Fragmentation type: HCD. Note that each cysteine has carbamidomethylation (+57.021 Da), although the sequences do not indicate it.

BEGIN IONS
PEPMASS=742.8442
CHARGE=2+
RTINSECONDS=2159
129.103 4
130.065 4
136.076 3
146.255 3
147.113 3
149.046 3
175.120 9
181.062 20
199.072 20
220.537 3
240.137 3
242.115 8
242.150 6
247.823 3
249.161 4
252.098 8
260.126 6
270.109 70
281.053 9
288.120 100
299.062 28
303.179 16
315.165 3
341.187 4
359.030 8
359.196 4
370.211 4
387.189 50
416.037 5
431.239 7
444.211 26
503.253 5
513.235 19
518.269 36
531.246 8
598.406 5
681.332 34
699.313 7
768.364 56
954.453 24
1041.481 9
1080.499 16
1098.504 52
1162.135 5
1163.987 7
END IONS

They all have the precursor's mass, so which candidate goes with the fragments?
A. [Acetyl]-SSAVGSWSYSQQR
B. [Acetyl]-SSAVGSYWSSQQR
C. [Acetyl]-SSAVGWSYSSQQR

A, i.e. [Acetyl]-SSAVGSWSYSQQR.

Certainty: near certain
What each peak is: 136.076 = immonium Y, 175.120 = y1, 199.072 = b2-H2O, 260.126 = a3, 270.109 = b3-H2O, 288.120 = b3, 303.179 = y2, 315.165 = int(SAVG), 359.196 = a4, 387.189 = b4, 431.239 = y3, 444.211 = b5, 513.235 = b6-H2O, 518.269 = y4, 531.246 = b6, 681.332 = y5, 699.313 = b7-H2O, 768.364 = y6, 954.453 = y7, 1041.481 = y8, 1080.499 = y9-H2O, 1098.504 = y9